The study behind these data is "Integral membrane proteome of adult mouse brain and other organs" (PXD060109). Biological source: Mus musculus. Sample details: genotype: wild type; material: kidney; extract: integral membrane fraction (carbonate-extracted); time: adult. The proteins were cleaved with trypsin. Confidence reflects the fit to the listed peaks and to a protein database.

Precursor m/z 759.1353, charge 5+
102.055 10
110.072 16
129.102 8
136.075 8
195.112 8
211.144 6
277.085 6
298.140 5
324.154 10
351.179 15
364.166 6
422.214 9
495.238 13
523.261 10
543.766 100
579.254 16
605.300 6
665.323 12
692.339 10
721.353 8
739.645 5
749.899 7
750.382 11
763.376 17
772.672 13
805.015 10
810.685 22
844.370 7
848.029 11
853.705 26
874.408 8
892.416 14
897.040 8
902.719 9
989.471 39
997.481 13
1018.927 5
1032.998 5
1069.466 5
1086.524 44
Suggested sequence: VNHATPSAAYAHSADRDWYSDNEM(+15.99)PPEALSQGC(+57.02)K
Match confidence: highly likely
Close rivals: none in contention
Mods: oxidation on M24 and carbamidomethylation on C33 | Chemical formula: C160H235N47O57S2 | Calculated mass: 3790.6376 Da | Backbone bonds with an ion: 13 of 33 | Stretches of unproven order: V1-H3, P6-D21, S30-Q31, G32-K34
Explained peaks: 543.766: y10++, 1086.524: y10, 989.471: y9, 853.705: b23+++, 810.685: b22+++, 763.376: y7, 579.254: y5, 110.072: H immonium, 351.179: b3, 892.416: y8, 495.238: y9++, 772.672: b21+++, 523.261: b5, 692.339: y6, 102.055: E immonium, 324.154: PPE internal, 422.214: b4, 902.719: b24+++, 136.075: Y immonium, 129.102: y1-H2O, 874.408: y8-H2O, 195.112: PP internal, 364.166: y3, 277.085: EM(+15.99) internal, 298.140: PEA internal